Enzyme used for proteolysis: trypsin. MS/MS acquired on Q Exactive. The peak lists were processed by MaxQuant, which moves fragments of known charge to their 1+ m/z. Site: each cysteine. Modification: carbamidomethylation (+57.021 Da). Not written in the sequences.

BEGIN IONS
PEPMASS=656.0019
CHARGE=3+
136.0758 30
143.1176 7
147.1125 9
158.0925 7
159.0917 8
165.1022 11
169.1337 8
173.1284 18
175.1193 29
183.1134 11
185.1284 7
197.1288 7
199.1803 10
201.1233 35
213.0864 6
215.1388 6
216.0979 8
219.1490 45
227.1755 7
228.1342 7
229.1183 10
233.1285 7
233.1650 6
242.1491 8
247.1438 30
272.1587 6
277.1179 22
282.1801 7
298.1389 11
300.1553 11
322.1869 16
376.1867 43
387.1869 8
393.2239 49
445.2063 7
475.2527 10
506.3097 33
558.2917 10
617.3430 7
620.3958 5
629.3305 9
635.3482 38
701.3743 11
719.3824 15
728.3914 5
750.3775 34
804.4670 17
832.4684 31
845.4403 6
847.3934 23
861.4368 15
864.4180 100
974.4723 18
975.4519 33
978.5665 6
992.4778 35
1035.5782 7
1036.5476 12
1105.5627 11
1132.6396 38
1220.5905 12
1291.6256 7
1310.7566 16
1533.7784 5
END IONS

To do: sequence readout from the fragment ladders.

Since the precursor at m/z 656.0019 has charge 3+, its neutral mass is 1964.984 Da.

y-ion series, C-terminus onward, starting at 19.018 (water plus a proton):
y1 175.1193: +156.1015 = R
y2 322.1869: +147.0676 = F
y3 393.2239: +71.0370 = A
y4 506.3097: +113.0858 = L/I
y5 635.3482: +129.0385 = E
y6 750.3775: +115.0293 = D
y7 864.4180: +114.0405 = N
y8 992.4778: +128.0598 = Q
y9 1105.5627: +113.0849 = L/I
y10 1220.5905: +115.0278 = D
y11 1291.6256: +71.0351 = A
From: last y ion; to: whole peptide (MH+); difference: 674.37 = a gap (residues unknown)

We read the b series from the N-terminus, starting from a proton (1.007):
b2 247.1438: +246.1365 = tentatively F + V, order unknown
b3 376.1867: +129.0429 = E
b4 475.2527: +99.0660 = V
b? 861.4368: +386.1841 = a gap (residues unknown)

Joining the ladders at b 475.2527 and y 1291.6256: 200.12 = tentatively L/I + S, or T + V, order unknown

The steps fix [gap 246.1365]EV[gap 200.12]ADLQNDELAFR, where a mass stands for residues that they leave open. Leu and Ile weigh the same, so both are written L.

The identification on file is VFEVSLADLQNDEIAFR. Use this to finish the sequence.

Gap 246.1365 -> VF (246.137)
Gap 200.12 -> SL (200.116)
Its calculated mass is 1964.984 Da, and the precursor gives 1964.984.

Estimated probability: 99%
Peak identities:
m/z 158.09: y1-NH3
m/z 173.13: internal-SL-CO
m/z 175.12: y1
m/z 183.11: internal-SL-H2O
m/z 185.13: internal-LA
m/z 201.12: internal-SL
m/z 219.15: a2
m/z 229.12: internal-EV
m/z 242.15: internal-LQ
m/z 247.14: b2
m/z 272.16: internal-SLA
m/z 277.12: internal-FE
m/z 300.16: internal-LAD
m/z 322.19: y2
m/z 376.19: b3
m/z 387.19: internal-SLAD
m/z 393.22: y3
m/z 475.25: b4
m/z 506.31: y4
m/z 617.34: y5-H2O
m/z 635.35: y5
m/z 728.39: b7-H2O
m/z 750.38: y6
m/z 847.39: y7-NH3
m/z 861.44: b8
m/z 864.42: y7
m/z 974.47: y8-H2O
m/z 975.45: y8-NH3
m/z 992.48: y8
m/z 1105.56: y9
m/z 1220.59: y10
m/z 1291.63: y11